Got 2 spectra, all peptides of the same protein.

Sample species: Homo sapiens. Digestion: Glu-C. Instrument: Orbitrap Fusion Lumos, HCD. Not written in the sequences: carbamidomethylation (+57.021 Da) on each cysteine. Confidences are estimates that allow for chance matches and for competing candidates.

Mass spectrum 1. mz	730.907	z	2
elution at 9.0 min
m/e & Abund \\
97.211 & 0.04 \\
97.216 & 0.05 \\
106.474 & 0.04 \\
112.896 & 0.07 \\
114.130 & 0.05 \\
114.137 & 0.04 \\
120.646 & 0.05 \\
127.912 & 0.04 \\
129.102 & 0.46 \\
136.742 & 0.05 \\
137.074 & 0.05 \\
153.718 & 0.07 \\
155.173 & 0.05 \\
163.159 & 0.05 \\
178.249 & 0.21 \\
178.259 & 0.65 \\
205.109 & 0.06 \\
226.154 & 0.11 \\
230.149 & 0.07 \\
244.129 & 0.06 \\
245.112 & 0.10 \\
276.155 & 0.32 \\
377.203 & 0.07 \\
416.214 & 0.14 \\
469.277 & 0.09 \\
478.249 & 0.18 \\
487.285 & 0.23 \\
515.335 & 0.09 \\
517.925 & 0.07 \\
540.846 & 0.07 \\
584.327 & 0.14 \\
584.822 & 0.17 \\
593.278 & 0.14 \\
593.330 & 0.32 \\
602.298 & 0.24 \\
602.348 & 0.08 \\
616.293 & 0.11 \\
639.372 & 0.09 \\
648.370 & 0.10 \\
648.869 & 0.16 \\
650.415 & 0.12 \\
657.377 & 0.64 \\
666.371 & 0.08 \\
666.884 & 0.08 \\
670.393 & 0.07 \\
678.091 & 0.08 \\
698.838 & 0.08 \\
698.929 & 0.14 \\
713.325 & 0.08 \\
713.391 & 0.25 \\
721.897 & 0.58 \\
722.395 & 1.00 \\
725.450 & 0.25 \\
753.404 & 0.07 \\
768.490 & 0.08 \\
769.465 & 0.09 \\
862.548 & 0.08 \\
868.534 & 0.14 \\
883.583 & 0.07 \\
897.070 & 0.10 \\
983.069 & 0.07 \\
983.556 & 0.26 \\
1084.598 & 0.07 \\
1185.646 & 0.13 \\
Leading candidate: QERKKVVDTTKE (confidence 0.99)
Fragment assignments: y2 = 276.155 | y3 = 377.203 | y4 = 478.249 | y5 = 593.278 | y10^2 = 602.348 | y11^2 = 666.884 | b5 = 670.393 | b6 = 769.465 | b7 = 868.534 | b8 = 983.556 | b9 = 1084.598 | b10 = 1185.646 | b10^2 = 593.330 | b11^2 = 657.377 | b10-18^2 = 584.327 | b10-17^2 = 584.822 | b11-18^2 = 648.370 | b11-17^2 = 648.869 | precursor-18^2 = 721.897 | precursor-17^2 = 722.395 | internal TK = 230.149

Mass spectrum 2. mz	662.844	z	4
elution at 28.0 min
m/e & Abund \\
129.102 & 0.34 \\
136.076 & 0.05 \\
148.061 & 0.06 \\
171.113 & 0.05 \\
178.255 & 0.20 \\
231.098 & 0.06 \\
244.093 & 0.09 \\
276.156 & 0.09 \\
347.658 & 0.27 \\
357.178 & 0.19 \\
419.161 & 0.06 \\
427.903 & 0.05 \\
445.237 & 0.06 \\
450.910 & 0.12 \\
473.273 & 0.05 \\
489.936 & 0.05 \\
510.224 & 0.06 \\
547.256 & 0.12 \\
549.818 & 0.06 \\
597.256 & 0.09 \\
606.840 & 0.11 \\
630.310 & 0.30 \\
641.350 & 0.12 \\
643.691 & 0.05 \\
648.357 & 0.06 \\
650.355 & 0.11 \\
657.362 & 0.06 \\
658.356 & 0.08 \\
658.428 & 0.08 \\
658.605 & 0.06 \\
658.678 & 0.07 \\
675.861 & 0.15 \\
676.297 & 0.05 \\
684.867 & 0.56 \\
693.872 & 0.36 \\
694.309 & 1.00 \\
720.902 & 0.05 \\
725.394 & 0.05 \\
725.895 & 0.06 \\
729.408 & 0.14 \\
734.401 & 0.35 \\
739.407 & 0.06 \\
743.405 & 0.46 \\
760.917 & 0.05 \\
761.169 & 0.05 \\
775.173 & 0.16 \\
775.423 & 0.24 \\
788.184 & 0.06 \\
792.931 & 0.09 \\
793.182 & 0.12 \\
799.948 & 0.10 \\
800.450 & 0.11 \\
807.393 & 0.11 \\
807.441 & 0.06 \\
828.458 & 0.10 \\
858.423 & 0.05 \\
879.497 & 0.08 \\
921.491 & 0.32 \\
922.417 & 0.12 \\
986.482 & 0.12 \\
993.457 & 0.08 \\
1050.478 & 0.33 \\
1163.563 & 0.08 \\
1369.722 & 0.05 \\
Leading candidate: TAKATPRLASTNSSVLGADLPSSM[+15.9949]KE (confidence 0.99)
Fragment assignments: y1 = 148.061 | y2 = 276.156 | y4 = 510.224 | y5 = 597.256 | y6 = 694.309 | y6^2 = 347.658 | y7 = 807.393 | y8 = 922.417 | y9 = 993.457 | y10 = 1050.478 | y11 = 1163.563 | b5 = 473.273 | b11^2 = 549.818 | b12^2 = 606.840 | b13^2 = 650.355 | b14^2 = 693.872 | b15^2 = 743.405 | b16^2 = 799.948 | b17^2 = 828.458 | b19^2 = 921.491 | y6-64 = 630.310 | y6-18 = 676.297 | y8-64 = 858.423 | y10-64 = 986.482 | b13-18^2 = 641.350 | b14-18^2 = 684.867 | b15-18^2 = 734.401 | internal LG = 171.113 | internal GAD = 244.093 | internal LGAD = 357.178 | internal PSSM[+15.9949] = 419.161 | internal PSSM[+15.9949]K = 547.256 | b16^2 M+1 = 800.450

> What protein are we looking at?
Treacle protein (TCOF1, Q13428).

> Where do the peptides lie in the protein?
TAKATPRLASTNSSVLGADLPSSMKE (98-123), QERKKVVDTTKE (1325-1336).

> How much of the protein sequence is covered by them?
They cover 38 of 1488 residues (3%).